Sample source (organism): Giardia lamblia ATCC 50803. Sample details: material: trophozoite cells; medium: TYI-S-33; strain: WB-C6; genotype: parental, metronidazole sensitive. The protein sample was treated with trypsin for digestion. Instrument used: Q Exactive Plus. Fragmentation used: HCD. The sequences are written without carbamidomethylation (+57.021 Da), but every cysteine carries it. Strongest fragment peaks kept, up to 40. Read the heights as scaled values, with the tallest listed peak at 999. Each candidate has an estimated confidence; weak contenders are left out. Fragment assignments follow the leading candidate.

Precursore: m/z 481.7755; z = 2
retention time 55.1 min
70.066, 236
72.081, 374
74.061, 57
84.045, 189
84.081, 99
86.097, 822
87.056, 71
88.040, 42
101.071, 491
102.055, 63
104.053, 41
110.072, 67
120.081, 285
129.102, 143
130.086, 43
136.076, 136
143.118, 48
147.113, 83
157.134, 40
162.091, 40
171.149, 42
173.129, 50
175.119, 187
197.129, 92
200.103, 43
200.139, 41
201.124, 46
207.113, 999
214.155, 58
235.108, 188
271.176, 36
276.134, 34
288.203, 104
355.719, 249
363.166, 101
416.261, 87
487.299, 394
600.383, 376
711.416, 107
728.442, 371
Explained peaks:
ion	m/z
immonium Q-NH3	84.045
immonium L/I	86.097
immonium Q	101.071
immonium F	120.081
y1	175.119
int. AQ	200.103
a2	207.113
b2	235.108
y2-NH3	271.176
int. FQ	276.134
y2	288.203
b3	363.166
y3	416.261
y4	487.299
y5	600.383
y6-NH3	711.416
y6	728.442
Leading candidate: SFQIAQIR (near certain, 99%)
Mods: none; Theoretical neutral mass: 961.5345 Da; Precursor mass error: +2.0 ppm; Share of listed intensity explained: 69%; Cleavages seen: 6 of 7; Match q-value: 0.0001; Source protein: 60S acidic ribosomal protein P0 (GL50803_0017054, A8BNT0); Residues: 40-47; Taxon: Giardia intestinalis; Measured neutral mass: 961.536 Da; Order not shown by the fragments: S1-F2